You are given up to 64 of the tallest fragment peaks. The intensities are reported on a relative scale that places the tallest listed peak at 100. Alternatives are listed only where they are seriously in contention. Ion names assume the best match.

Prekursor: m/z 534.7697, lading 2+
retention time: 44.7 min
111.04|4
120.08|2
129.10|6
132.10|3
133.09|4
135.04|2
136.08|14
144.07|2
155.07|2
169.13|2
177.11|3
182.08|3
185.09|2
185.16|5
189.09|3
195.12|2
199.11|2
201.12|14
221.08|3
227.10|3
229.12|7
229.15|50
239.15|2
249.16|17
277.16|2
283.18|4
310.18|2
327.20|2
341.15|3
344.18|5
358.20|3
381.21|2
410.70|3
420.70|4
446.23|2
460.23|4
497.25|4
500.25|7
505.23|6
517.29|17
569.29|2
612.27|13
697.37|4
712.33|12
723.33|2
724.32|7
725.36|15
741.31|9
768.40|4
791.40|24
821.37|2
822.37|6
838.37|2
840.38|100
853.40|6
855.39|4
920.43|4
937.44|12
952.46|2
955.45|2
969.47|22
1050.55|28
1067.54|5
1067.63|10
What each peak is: 132.10 = y(1); 201.12 = a(2); 229.12 = b(2); 229.15 = y(2); 341.15 = int(PQD); 344.18 = y(3); 420.70 = b(7)(2+); 497.25 = int(DRPQ); 500.25 = b(4); 569.29 = y(5); 697.37 = a(6); 725.36 = b(6); 822.37 = b(7)-H2O; 840.38 = b(7); 937.44 = b(8); 969.47 = y(8)
Likeliest peptide: VEDRPQDPL
Assignment confidence: 99%
PTMs: none
Chemical formula: C45H73N13O17
Theoretical neutral mass: 1067.5247 Da
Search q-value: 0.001
Protein's organism: Homo sapiens
Observed mass: 1067.525 Da

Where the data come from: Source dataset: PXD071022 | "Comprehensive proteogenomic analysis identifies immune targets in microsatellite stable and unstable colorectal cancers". Organism of origin: Homo sapiens. Experimental condition: material: primary tumor tissue (colon); clinical group: colorectal adenocarcinoma; extract: HLA class I peptides (W6/32 immunoprecipitation). Which protease was used? None; the peptides were measured undigested. The spectra were recorded on Orbitrap Ascend.